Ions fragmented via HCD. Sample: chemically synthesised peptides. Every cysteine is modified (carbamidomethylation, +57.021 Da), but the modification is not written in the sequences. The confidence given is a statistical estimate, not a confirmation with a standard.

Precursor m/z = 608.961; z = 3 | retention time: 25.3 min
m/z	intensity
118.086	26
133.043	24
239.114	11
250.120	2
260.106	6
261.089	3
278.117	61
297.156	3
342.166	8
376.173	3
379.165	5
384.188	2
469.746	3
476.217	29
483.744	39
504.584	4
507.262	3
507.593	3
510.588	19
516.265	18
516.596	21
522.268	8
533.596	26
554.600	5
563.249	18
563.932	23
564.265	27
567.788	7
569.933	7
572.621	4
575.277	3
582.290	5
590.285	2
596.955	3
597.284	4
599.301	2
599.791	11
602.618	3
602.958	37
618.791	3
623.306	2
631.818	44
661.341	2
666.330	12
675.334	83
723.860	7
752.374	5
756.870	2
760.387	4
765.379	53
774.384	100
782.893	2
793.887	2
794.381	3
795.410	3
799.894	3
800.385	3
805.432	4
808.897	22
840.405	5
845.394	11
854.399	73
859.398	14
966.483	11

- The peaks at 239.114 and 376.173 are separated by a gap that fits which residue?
  Here the gap is 137.059, a match for histidine (H) with its residue mass of 137.059.

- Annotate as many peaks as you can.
  118.09 y1 +V
278.12 y2 +C
379.17 y3 +T
476.22 y4 +P
563.25 y5 +S
859.40 y8 +PAQ
793.89 y14++
575.28 y15+++ +H
239.11 b2 +TH
376.17 b3 +H
966.48 b8
483.74 b8++
567.79 b10++ +PA
631.82 b11++ +Q
675.33 b12++ +S
723.86 b13++ +P
774.38 b14++ +T
854.40 b15++ +C
260.11 y2-H2O
623.31 b11-NH3++
666.33 b12-H2O++
765.38 b14-H2O++
845.39 b15-H2O++
602.96 prec-H2O+++
297.16 int PAQ
384.19 int PAQS
582.29 int PAQSPT
133.04 imm. C(cam)
794.38 y14++ M+1

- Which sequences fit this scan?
  THHGKYEIPAQSPTCV
ID confidence: near certain